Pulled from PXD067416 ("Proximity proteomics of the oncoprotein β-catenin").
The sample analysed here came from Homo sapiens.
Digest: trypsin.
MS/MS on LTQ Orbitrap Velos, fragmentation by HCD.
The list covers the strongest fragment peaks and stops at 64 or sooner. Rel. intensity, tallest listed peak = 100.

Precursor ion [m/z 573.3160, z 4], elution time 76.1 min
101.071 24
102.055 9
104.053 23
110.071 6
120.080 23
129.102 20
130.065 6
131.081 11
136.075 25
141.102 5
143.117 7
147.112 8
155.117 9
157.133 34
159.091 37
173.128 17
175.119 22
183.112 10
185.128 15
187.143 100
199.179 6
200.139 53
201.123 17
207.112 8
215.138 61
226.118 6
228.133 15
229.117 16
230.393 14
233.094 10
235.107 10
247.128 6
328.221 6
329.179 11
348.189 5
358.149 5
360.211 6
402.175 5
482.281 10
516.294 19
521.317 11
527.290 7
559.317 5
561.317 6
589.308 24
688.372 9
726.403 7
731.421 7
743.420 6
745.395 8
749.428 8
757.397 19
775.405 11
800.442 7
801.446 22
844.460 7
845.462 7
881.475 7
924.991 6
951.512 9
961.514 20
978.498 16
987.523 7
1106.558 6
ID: TLNISGNEIQRLPQMLAHVR
Posterior probability: 0.90
Theoretical neutral mass: 2289.2376 Da
Error: -1.2 ppm
Matched intensity: 33%
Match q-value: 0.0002
Protein match: E3 ubiquitin-protein ligase LRSAM1 (LRSAM1, Q6UWE0)
Interpreted peaks:
  187.143 a2
  215.138 b2
  101.071 imm. Q
  104.053 imm. M
  175.119 y1
  329.179 b3
  482.281 y4
  951.512 y8
  102.055 imm. E
  726.403 y6
  731.421 y12²⁺
  881.475 y15²⁺
  527.290 EIQR internal
  110.071 imm. H
  924.991 y16²⁺
Probably mixed in: GRVFEVSLADLQNDEVAFRK (4+), giving y1 147.112, y4 521.317, b5 589.308, b6 688.372, y6 749.428, b7 775.405, y8 978.498, y9 1106.558